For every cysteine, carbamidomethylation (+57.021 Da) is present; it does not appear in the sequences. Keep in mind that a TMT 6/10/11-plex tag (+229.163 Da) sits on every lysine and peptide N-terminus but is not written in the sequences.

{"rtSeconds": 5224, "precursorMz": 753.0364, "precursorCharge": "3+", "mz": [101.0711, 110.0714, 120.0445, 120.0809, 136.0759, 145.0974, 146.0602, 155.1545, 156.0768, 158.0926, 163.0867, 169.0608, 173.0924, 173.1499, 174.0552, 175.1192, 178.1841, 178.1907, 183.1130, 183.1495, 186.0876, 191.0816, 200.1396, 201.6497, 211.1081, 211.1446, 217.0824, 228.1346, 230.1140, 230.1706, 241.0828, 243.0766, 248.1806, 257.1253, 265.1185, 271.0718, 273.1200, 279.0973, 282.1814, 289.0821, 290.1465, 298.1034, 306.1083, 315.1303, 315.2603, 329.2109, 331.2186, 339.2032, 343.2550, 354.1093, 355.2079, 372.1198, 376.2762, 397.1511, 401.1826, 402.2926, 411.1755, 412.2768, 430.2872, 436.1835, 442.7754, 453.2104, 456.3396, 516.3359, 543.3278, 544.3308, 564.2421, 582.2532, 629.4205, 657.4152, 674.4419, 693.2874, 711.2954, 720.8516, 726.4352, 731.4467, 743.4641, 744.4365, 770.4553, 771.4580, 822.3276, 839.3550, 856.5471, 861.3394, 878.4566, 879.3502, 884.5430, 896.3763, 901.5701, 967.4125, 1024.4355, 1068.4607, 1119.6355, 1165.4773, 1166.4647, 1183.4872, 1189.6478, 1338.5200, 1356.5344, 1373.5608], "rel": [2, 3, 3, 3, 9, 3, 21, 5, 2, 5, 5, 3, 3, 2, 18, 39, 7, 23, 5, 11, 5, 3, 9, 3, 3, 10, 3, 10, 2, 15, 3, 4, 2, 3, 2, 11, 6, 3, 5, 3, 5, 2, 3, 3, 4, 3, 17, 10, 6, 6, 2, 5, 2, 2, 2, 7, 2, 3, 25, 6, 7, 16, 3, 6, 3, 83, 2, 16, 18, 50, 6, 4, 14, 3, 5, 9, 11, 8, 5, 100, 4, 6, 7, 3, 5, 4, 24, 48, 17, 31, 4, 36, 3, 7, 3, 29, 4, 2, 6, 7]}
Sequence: TVNLNLW[Trp->Kynurenin]DTAGQEEYDR (strong)
Modifications: oxidation to kynurenine on W7; Calculated monoisotopic mass: 2256.0861 Da; Share of listed intensity explained: 72%; Protein match: Rho-related GTP-binding protein RhoG (RHOG, P84095); Taxon: Homo sapiens; Observed mass: 2256.087 Da
Explained peaks: 101.0711 (immonium Q), 136.0759 (immonium Y), 145.0974 (TA-CO internal), 158.0926 (y(1)-NH3), 173.0924 (TA internal), 175.1192 (y(1)), 186.0876 (GQ internal), 200.1396 (NL-CO internal), 217.0824 (DT internal), 228.1346 (NL internal), 230.1140 (TAG internal), 230.1706 (whole tag), 257.1253 (AGQ internal), 273.1200 (y(2)-NH3), 279.0973 (YD internal), 290.1465 (y(2)), 306.1083 (W[Trp->Kynurenin]D internal), 315.1303 (GQE internal), 331.2186 (b(1)), 402.2926 (a(2)), 411.1755 (y(6)-H2O++), 412.2768 (b(2)-H2O), 430.2872 (b(2)), 436.1835 (y(3)-NH3), 453.2104 (y(3)), 516.3359 (a(3)), 544.3308 (b(3)), 564.2421 (y(4)-H2O), 582.2532 (y(4)), 629.4205 (a(4)), 657.4152 (b(4)), 693.2874 (y(5)-H2O), 711.2954 (y(5)), 743.4641 (a(5)), 771.4580 (b(5)), 822.3276 (y(6)-NH3), 839.3550 (y(6)), 856.5471 (a(6)), 879.3502 (y(7)-NH3), 884.5430 (b(6)), 896.3763 (y(7)), 967.4125 (y(8)), 1068.4607 (y(9)), 1165.4773 (y(10)-H2O), 1166.4647 (y(10)-NH3), 1183.4872 (y(10)), 1189.6478 (b(8)), 1356.5344 (y(11)-NH3), 1373.5608 (y(11))

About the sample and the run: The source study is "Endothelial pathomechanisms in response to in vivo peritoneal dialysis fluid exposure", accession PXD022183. The analysed material came from Homo sapiens. Protein digestion was performed with trypsin. MS2 spectra: HCD, acquired on Q Exactive.